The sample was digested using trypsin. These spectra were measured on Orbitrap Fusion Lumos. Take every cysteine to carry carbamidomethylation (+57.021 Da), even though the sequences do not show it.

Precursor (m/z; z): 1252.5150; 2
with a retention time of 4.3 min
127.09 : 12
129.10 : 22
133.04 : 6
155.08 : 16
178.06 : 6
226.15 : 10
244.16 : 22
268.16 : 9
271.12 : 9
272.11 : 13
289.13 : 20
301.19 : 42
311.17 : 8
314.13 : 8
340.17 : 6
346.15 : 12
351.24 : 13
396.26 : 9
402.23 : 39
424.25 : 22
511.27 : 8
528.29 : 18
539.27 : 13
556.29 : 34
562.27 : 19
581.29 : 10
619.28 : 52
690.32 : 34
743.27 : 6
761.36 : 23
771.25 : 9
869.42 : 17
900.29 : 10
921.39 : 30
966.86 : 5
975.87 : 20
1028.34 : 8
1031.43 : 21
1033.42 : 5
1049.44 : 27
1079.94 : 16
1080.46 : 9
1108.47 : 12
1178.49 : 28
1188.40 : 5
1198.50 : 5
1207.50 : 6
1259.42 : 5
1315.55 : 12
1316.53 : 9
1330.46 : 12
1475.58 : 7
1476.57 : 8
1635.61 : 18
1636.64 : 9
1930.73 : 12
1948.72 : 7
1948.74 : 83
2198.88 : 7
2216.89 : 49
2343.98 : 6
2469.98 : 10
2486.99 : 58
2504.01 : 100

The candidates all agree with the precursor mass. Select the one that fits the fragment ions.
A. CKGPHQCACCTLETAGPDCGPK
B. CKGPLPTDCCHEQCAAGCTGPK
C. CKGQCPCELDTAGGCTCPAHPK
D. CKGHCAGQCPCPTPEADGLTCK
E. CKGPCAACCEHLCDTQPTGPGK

B

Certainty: firm
Labelled peaks: 127.09: int(GP-CO), 129.10: y(1)-H2O, 133.04: a(1), 155.08: int(GP), 226.15: y(2)-H2O, 244.16: y(2), 268.16: int(GPL), 271.12: b(2)-H2O, 272.11: b(2)-NH3, 289.13: b(2), 301.19: y(3), 314.13: int(PTD), 346.15: b(3), 396.26: int(KGPL), 402.23: y(4), 528.29: a(5), 539.27: b(5)-NH3, 556.29: b(5), 562.27: y(5), 619.28: y(6), 690.32: y(7), 761.36: y(8), 771.25: int(PTDCCH), 869.42: b(8), 921.39: y(9), 1031.43: y(18) 2+, 1049.44: y(10), 1079.94: y(19) 2+, 1178.49: y(11), 1315.55: y(12), 1475.58: y(13), 1476.57: y(13) 13C, 1635.61: y(14), 1930.73: y(17)-H2O, 1948.74: y(17), 2198.88: y(20)-NH3, 2343.98: y(21), 2504.01: precursor